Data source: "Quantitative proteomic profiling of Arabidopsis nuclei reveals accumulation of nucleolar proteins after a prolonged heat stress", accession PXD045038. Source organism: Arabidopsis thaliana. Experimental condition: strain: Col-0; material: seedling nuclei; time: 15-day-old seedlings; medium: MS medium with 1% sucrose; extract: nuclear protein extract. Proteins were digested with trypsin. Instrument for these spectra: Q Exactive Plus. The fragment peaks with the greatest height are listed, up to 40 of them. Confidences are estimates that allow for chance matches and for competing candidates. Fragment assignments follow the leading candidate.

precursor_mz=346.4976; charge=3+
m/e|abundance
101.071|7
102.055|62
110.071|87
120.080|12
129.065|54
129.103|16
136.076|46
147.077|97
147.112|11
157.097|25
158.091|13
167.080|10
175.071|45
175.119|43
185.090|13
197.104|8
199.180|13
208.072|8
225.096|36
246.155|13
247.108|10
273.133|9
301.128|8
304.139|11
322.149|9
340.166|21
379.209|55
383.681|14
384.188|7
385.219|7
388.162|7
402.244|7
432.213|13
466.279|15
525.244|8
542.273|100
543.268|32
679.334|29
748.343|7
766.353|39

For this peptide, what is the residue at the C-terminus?
R, that is, arginine.

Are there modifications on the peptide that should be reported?
No.

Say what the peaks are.
imm(H)	110.071
imm(F)	120.080
imm(Y)	136.076
a2	147.077
internal SP-CO	157.097
y1-NH3	158.091
internal SP-H2O	167.080
b2	175.071
y1	175.119
internal SP	185.090
internal SH-CO	197.104
internal SH	225.096
internal HY-CO	273.133
internal HY	301.128
internal PSH-H2O	304.139
internal PSH	322.149
y5^2	340.166
y3	379.209
y6^2	383.681
internal SHY	388.162
y7^2	432.213
y4-NH3	525.244
y4	542.273
y5	679.334
y6-H2O	748.343
y6	766.353

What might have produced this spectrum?
  SSPSHYGFR: 99%